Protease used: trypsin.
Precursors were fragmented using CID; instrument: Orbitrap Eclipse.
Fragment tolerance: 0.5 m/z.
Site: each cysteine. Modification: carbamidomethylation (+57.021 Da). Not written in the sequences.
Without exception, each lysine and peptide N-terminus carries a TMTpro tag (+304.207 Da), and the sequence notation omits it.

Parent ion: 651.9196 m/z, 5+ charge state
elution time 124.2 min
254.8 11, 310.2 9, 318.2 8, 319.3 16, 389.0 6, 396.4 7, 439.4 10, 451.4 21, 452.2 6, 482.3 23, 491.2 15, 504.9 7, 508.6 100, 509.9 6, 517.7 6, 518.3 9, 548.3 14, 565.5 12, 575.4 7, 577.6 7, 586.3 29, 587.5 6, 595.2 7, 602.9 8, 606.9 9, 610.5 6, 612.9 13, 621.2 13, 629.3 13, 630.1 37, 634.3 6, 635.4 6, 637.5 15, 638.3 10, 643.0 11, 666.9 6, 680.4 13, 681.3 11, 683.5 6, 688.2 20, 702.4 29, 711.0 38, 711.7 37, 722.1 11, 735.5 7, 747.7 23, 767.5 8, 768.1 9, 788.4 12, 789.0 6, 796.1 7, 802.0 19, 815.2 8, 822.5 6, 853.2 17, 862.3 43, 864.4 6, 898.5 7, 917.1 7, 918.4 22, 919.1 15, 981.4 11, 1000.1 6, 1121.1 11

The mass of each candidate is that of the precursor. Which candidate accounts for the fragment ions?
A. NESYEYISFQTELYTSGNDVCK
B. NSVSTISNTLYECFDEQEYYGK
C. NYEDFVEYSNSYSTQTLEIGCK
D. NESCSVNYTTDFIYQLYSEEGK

Answer: D (NESCSVNYTTDFIYQLYSEEGK). How many b and y ions match? 3 for A, 5 for B, 3 for C and 14 for D.

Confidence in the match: almost certain, 99%
Peak assignments:
451.4 → y1
508.6 → y2
254.8 → y2++
637.5 → y3
319.3 → y3++
565.5 → y7++
711.0 → y9++
898.5 → y12++
548.3 → b2
635.4 → b3
981.4 → b6
788.4 → b11++
862.3 → b12++
918.4 → b13++
864.4 → b5-H2O
853.2 → b12-H2O++ or y5
452.2 → y1 13C